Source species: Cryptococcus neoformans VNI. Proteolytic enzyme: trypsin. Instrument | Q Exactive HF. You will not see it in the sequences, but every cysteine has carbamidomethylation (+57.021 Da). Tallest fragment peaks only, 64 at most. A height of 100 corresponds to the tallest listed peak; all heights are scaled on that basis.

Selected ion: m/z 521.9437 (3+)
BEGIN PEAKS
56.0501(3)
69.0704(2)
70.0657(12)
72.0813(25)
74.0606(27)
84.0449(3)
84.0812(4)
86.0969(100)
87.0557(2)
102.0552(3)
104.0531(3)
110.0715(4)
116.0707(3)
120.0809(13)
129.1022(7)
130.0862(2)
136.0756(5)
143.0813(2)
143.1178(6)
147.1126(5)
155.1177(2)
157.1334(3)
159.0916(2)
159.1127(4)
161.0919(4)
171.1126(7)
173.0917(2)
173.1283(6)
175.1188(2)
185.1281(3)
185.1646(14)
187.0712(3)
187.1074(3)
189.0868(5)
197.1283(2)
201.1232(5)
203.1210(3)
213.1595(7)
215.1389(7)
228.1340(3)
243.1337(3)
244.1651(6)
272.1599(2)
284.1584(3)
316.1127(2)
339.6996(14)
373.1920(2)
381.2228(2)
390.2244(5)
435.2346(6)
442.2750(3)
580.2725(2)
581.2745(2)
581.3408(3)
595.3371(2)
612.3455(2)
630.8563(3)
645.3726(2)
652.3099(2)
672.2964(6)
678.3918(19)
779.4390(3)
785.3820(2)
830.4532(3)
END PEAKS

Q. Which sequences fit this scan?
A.
1) IGEEWGITPSLHPK: 99%

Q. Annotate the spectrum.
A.
70.0657 → imm(P)
74.0606 → y1(2+)
84.0449 → imm(E-H2O)
84.0812 → imm(K-NH3)
86.0969 → imm(L/I)
102.0552 → imm(E)
110.0715 → imm(H)
129.1022 → y1-H2O
130.0862 → y1-NH3
143.1178 → a2
147.1126 → y1
159.0916 → imm(W)
171.1126 → b2
173.1283 → int SL-CO
187.0712 → int GE
197.1283 → int IT-H2O
201.1232 → int SL
215.1389 → int IT
244.1651 → y2
272.1599 → a3
316.1127 → int GEE
339.6996 → y6(2+)
381.2228 → y3
390.2244 → y7(2+)
435.2346 → int PSLH
581.3408 → y5
672.2964 → b6
678.3918 → y6
779.4390 → y7
785.3820 → b7

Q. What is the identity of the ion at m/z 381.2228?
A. The peak at m/z 381.2228 is assigned to y3, which represents the last 3 residues (HPK), charge 1+.

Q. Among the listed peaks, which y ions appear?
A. y1, y2, y3, y5, y6 and y7.

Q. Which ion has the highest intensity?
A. What appears at m/z 86.0969 is imm(L/I), namely the immonium ion of leucine or isoleucine.

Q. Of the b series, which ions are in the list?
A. b2, b6 and b7.